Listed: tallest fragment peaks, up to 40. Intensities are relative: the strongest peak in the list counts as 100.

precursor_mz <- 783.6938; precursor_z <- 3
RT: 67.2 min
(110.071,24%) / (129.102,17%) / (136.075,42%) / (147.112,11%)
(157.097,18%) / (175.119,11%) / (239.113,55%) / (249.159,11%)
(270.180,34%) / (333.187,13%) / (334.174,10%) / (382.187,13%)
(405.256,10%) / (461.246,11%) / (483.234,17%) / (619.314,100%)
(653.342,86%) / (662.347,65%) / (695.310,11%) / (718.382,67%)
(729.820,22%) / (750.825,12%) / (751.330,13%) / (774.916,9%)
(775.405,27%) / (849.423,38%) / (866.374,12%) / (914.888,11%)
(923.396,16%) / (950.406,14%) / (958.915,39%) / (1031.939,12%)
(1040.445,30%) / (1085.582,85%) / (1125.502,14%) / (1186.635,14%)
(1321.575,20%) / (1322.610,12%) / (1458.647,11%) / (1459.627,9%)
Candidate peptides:
  VGLYANSWHDDNQMVGTQGTR (0.99)
Monoisotopic mass: 2348.0604 Da; Bonds covered: 14 of 20; From protein: Polysaccharide lyase (Mp_4g01700, A0AAF6B594); Protein positions: 268-288; Measured neutral mass: 2348.060 Da
Annotated peaks: 110.07 [immonium H] | 129.10 [a2] | 136.08 [immonium Y] | 157.10 [b2] | 175.12 [y1] | 270.18 [b3] | 333.19 [y3] | 334.17 [GLY internal] | 461.25 [y4] | 619.31 [y6] | 718.38 [y7] | 729.82 [y13(2+)] | 750.83 [b13(2+)] | 751.33 [b13(2+) isotope] | 849.42 [y8] | 866.37 [y15(2+)] | 914.89 [y16-NH3(2+)] | 923.40 [y16(2+)] | 950.41 [y17-NH3(2+)] | 958.92 [y17(2+)] | 1031.94 [y18-NH3(2+)] | 1040.45 [y18(2+)] | 1125.50 [y20(2+)] | 1321.58 [y12] | 1458.65 [y13]

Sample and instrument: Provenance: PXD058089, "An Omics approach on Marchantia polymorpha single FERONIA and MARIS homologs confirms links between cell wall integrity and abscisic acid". The specimen is from Marchantia polymorpha. Sample conditions: run type: fraction series; material: thallus with rhizoids; pooled conditions: Tak-1, Tak-2, Mpfer-1, Mpmri-1; extract: strong cation exchange fractionation; fraction: SCX fraction 8. The protease here was trypsin. How were the spectra acquired? On Q Exactive Plus, using HCD.